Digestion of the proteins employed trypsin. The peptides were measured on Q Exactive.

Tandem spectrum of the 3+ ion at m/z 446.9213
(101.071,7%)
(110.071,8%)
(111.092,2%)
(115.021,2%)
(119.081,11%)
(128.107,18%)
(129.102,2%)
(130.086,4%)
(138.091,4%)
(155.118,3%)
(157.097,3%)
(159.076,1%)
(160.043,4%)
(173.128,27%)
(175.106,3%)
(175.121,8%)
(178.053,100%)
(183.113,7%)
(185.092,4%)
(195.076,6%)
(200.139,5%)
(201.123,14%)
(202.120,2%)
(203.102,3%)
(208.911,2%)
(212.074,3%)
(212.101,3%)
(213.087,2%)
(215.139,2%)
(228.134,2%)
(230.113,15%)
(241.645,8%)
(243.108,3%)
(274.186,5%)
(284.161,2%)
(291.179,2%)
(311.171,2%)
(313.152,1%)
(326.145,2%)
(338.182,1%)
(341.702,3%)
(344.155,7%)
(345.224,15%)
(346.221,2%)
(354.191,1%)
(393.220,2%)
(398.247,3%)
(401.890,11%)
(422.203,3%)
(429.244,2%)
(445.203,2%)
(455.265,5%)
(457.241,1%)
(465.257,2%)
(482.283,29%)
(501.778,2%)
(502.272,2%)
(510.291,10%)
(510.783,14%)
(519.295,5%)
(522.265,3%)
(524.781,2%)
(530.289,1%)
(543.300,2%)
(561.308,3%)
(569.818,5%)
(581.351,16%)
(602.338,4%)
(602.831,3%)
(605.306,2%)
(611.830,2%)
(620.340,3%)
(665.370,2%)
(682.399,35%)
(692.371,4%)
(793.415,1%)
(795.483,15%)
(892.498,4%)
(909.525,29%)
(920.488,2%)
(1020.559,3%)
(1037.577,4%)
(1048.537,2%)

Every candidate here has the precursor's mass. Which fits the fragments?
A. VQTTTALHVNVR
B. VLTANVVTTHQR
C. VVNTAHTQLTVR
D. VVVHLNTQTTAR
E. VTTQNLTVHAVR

Answer: E
Number of matched b and y ions: 6 for A, 2 for B, 3 for C, 2 for D and 18 for E.

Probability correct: 0.99
What each peak is: immonium Q at 101.071 | immonium H at 110.071 | a2+ at 173.128 | int. TT-CO at 175.106 | y1+ at 175.121 | b2-H2O+ at 183.113 | int. TT-H2O at 185.092 | int. NL-CO at 200.139 | b2+ at 201.123 | int. TQ-CO at 202.120 | int. TT at 203.102 | int. TQ-H2O at 212.101 | int. LT at 215.139 | int. NL at 228.134 | int. TQ at 230.113 | y4++ at 241.645 | int. QN at 243.108 | y2+ at 274.186 | b3-H2O+ at 284.161 | y5++ at 291.179 | int. TQN-H2O at 326.145 | int. TVH at 338.182 | y6++ at 341.702 | int. TQN at 344.155 | y3+ at 345.224 | y7++ at 398.247 | int. TTQN at 445.203 | y8++ at 455.265 | int. TQNL at 457.241 | y4-NH3+ at 465.257 | y4+ at 482.283 | y9-H2O++ at 510.291 | y9-NH3++ at 510.783 | y9++ at 519.295 | y10-NH3++ at 561.308 | y10++ at 569.818 | y5+ at 581.351 | y11-NH3++ at 611.830 | y11++ at 620.340 | y6-NH3+ at 665.370 | y6+ at 682.399 | y7+ at 795.483 | y8-NH3+ at 892.498 | y8+ at 909.525 | y9-NH3+ at 1020.559 | y9+ at 1037.577 | b10-NH3+ at 1048.537